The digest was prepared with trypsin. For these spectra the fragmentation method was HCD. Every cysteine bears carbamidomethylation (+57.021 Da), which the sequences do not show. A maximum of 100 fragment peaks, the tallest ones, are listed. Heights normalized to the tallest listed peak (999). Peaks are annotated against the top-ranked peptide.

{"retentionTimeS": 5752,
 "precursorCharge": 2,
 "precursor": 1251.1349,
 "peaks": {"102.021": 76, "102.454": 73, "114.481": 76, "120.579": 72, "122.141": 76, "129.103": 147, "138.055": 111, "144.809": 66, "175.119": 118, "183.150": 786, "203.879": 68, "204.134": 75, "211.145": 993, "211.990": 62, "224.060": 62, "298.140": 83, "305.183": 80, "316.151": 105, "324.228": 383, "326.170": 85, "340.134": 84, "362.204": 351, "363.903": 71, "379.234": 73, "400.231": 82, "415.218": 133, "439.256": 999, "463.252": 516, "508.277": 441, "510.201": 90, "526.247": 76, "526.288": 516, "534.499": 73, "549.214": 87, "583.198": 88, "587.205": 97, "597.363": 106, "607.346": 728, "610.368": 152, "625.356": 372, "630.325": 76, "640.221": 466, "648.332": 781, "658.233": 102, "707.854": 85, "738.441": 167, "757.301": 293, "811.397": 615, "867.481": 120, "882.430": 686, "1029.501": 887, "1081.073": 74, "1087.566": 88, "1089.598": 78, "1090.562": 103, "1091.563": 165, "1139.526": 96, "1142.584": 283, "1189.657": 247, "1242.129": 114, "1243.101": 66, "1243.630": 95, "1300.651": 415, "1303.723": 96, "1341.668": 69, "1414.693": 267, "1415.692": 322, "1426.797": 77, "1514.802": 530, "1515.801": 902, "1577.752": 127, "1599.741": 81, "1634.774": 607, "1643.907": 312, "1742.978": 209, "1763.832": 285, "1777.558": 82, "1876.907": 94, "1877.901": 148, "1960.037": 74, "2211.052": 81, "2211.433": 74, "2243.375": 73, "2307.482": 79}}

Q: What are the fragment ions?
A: y2 +GK 204.134; y3 +T 305.183; y4 +G 362.204; y5 +T 463.252; y7 +GQ 648.332; y8 +Y 811.397; y9 +A 882.430; y10 +F 1029.501; y11 +I 1142.584; y12 +T 1243.630; y13 +G 1300.651; y14 +N 1414.693; y14^2 707.854; y15 +Y 1577.752; y16 +G 1634.774; y17 +E 1763.832; y18 +L 1876.907; b2 +PI 211.145; b3 +I 324.228; b4 +D 439.256; b5 +S 526.288; b6 +V 625.356; b7 +L 738.441; b8 +E 867.481; b10 +GY 1087.566; y1-H2O 129.103; y7-H2O 630.325; b5-H2O 508.277; b6-H2O 607.346; b13-H2O 1341.668; a2 183.150; a6 597.363; prec-H2O^2 1242.129; int IDS-H2O 298.140; int IDS 316.151; int IDSV 415.218; y14+i 1415.692; y18+i 1877.901

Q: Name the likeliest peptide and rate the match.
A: {"PIIDSVLEGYNGTIFAYGQTGTGK": "secure"}

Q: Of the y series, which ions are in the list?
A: y2, y3, y4, y5, y7, y8, y9, y10, y11, y12, y13, y14, y15, y16, y17 and y18.

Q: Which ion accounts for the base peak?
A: The peak at m/z 439.256 is the ion b4, which here means the first 4 residues (PIID), charge 1+.